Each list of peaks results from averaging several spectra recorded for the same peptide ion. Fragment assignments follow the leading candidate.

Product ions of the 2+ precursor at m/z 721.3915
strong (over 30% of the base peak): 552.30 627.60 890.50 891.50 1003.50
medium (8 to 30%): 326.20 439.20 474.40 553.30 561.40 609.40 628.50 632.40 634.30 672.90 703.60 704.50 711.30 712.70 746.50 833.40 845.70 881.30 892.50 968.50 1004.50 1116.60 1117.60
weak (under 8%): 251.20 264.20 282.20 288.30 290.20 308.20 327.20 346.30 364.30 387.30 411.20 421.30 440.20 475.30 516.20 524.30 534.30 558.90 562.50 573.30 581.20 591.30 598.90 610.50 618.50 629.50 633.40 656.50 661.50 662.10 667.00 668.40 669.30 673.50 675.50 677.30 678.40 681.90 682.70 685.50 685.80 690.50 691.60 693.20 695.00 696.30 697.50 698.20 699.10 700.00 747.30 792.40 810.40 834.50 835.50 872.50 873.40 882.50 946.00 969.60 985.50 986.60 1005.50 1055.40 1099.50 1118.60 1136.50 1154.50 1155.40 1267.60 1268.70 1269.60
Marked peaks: y2 = 288.30, y3 = 387.30, y4 = 474.40, y5 = 561.40, y6 = 632.40, y7 = 746.50, y8 = 833.40, y9 = 890.50, y10 = 1003.50, y11 = 1116.60, y12(2+) = 627.60, b3 = 326.20, b4 = 439.20, b5 = 552.30, b6 = 609.40, b7 = 696.30, b8 = 810.40, b10 = 968.50, b13 = 1267.60, b13(2+) = 634.30, y9-18 = 872.50, y10-18 = 985.50, b3-18 = 308.20, b4-18 = 421.30, b5-18 = 534.30, b6-18 = 591.30, b7-18 = 678.40, b8-18 = 792.40, b12-18 = 1136.50, a4 = 411.20, a5 = 524.30, a7 = 668.40, parent-18(2+) = 712.70, b4 iso1 = 440.20, b5 iso1 = 553.30, y5 iso1 = 562.50, b6 iso1 = 610.50, y6 iso1 = 633.40, y8 iso1 = 834.50, y9 iso1 = 891.50, b10 iso1 = 969.60, y10 iso1 = 1004.50, y11 iso1 = 1117.60, b13 iso1 = 1268.70
Leading candidate: STHLLGSNASSVIR (0.99)
Elemental formula: C60H104N20O21 | Monoisotopic mass: 1440.7685 Da | Cleavages seen: 12 of 13 | Organism: Escherichia coli | Order not shown by the fragments: S1-T2

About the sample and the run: Derived from Escherichia coli. Fragmentation was carried out by CID. Fragments were measured at unit resolution, so match them within 0.5 m/z.